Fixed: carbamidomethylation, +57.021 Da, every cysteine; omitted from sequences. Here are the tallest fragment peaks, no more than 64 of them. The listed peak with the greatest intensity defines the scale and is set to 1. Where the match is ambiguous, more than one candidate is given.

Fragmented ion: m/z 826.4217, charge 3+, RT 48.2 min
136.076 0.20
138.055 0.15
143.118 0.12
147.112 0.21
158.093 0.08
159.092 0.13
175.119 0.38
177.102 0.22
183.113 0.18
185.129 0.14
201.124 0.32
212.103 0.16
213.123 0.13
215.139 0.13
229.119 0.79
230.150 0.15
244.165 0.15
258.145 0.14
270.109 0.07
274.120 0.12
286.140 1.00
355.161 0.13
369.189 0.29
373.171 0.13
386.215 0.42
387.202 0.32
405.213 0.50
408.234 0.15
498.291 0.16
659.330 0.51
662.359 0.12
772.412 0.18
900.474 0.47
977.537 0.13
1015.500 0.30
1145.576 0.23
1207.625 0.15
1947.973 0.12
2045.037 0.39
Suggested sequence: LDGFPPGRPSPNNLDQICLPNR
Chance of being right: 0.90
Could also be: n/a
Modified residues: only the fixed ones; Monoisotopic mass: 2476.2281 Da; Explained intensity: 60%; Bond coverage: 10 of 21; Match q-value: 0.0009; Protein: Extracellular matrix protein 1 (ECM1, F6QYS3); Residues: 186-207; Organism: Equus caballus; Measured neutral mass: 2476.243 Da
Peak annotations: 158.093 (y1-NH3), 175.119 (y1), 201.124 (a2), 212.103 (int(PN)), 229.119 (b2), 258.145 (a3), 274.120 (int(IC)), 286.140 (b3), 369.189 (y3-NH3), 386.215 (y3), 408.234 (int(PPGR)), 659.330 (y5), 772.412 (y6), 900.474 (y7), 1015.500 (y8), 1947.973 (y17), 2045.037 (y18)

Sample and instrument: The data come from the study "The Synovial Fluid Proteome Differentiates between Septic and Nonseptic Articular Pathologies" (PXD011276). The sample is from Equus caballus. Experimental condition: material: synovial fluid; health: healthy; collection: post mortem, abattoir; extract: ProteoMiner low-abundance protein enrichment, on-bead tryptic digest. The protease here was trypsin. The mass spectrometer used for acquisition was Q Exactive.